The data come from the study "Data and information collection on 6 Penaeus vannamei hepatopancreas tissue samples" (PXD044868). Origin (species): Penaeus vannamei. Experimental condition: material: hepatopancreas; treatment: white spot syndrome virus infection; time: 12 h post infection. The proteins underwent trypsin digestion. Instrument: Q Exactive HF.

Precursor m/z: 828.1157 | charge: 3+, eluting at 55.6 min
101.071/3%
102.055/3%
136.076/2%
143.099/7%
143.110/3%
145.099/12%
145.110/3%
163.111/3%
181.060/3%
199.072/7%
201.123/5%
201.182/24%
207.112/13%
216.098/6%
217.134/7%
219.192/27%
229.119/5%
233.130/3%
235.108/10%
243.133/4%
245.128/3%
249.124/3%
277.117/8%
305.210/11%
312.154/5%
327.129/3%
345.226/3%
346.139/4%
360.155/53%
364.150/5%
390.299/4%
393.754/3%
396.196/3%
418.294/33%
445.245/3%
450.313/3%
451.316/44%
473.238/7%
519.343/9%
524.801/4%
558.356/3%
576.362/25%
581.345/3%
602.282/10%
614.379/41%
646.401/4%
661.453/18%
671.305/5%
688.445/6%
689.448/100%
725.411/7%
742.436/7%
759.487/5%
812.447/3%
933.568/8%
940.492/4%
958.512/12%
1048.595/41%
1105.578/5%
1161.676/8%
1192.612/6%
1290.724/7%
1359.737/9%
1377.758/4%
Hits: {"[+304.2054]-ITGLPFDLESFESQYK[+304.2054]": "99%"}
Formula: C101[13C]14H176N24[15N]2O34 | Theoretical neutral mass: 2481.3253 Da | Explained intensity: 80% | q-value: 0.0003 | Order taken from the database: P5-F6, E12-S13
Fragment assignments:
451.316: y1
614.379: y2
742.436: y3
958.512: y5
1105.578: y6
1192.612: y7
418.294: b1
519.343: b2
576.362: b3
689.448: b4
933.568: b6
1048.595: b7
1161.676: b8
1290.724: b9
1377.758: b10
725.411: y3-NH3
812.447: y4-NH3
940.492: y5-H2O
558.356: b3-H2O
1359.737: b10-H2O
390.299: a1
661.453: a4
201.123: internal-DL-CO
207.112: internal-SF-CO
216.098: internal-SQ
217.134: internal-PF-CO
229.119: internal-DL
235.108: internal-SF
243.133: internal-LE
245.128: internal-PF
249.124: internal-FE-CO
277.117: internal-FE
346.139: internal-ESF-H2O
360.155: internal-PFD
364.150: internal-ESF
473.238: internal-LPFD
602.282: internal-PFDLE
101.071: immonium Q
102.055: immonium E
136.076: immonium Y
305.210: whole tag